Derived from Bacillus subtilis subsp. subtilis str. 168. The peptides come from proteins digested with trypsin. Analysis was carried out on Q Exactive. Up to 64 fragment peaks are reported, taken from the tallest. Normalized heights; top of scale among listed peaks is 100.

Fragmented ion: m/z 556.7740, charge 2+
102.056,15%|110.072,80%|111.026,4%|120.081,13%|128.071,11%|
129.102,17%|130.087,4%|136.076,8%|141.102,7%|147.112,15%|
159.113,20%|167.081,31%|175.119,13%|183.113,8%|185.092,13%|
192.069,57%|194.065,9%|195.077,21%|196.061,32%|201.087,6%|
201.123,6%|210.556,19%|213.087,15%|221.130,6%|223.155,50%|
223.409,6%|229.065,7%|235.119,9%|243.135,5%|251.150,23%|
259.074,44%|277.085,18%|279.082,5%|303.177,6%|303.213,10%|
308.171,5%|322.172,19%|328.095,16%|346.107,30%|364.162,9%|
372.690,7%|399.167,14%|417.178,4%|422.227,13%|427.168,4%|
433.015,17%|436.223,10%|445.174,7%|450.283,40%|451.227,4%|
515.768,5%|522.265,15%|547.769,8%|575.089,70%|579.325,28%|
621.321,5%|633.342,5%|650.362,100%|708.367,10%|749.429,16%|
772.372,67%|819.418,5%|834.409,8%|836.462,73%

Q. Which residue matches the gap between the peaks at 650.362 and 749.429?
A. The observed gap, 99.067, agrees with the residue mass of valine (V), 99.068.

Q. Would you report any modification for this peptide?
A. Yes. Modification(s): oxidation on M2.

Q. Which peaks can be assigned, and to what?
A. 147.112: y1 +K, 303.213: y2 +R, 450.283: y3 +F, 579.325: y4 +E, 650.362: y5 +A, 749.429: y6 +V, 836.462: y7 +S, 277.085: b2 +EM[+15.9949], 129.102: y1-18, 130.087: y1-17, 213.087: b2-64, 259.074: b2-18, 346.107: b3-18, 445.174: b4-18, 102.056: a1, 547.769: precursor-18^2+, 120.081: Imm-F

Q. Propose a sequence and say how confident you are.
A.
* EM[+15.9949]SVAEFRK (0.99)

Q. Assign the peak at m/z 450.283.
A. The identity of the m/z 450.283 peak is y3: the last 3 residues (FRK), charge 1+.

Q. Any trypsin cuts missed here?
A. The count is 1, after R8.

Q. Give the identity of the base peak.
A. Identity of m/z 650.362: y5 - the last 5 residues (AEFRK), charge 1+.